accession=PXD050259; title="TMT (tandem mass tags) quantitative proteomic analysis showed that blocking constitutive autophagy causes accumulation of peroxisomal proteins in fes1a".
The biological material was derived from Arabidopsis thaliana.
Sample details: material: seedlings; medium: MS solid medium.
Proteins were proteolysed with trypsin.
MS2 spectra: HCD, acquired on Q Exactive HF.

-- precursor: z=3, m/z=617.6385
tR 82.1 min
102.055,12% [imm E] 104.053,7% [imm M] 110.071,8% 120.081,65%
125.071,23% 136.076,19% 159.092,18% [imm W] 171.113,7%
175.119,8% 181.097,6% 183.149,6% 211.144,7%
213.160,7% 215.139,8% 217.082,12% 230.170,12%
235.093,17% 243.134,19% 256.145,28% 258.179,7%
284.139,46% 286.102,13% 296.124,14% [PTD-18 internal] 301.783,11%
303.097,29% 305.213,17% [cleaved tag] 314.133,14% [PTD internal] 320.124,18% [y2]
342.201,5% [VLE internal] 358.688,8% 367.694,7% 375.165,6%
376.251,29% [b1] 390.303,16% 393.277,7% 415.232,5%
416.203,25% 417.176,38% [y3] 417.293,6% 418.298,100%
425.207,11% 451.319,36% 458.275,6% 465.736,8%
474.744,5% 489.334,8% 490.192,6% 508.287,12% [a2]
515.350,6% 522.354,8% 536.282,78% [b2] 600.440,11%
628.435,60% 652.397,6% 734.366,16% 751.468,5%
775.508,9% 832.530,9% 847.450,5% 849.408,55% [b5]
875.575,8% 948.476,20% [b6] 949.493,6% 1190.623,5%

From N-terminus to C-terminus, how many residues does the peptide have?
13 residues in total.

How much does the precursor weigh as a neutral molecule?
(m/z − 1.00728) × 3 = 1849.894 Da.

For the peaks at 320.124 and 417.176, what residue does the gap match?
Peak-to-peak difference 97.052; matches proline (P), residue mass 97.053.

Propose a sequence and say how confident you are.
[TMTpro]-AC[Carbamidomethyl]PTDVLEMIPWD (confidence 99%)

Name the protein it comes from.
Photosystem I iron-sulfur center (psaC, P62090), residues 20 to 32.

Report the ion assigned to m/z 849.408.
The peak at m/z 849.408 is b5: the first 5 residues (ACPTD), charge 1+.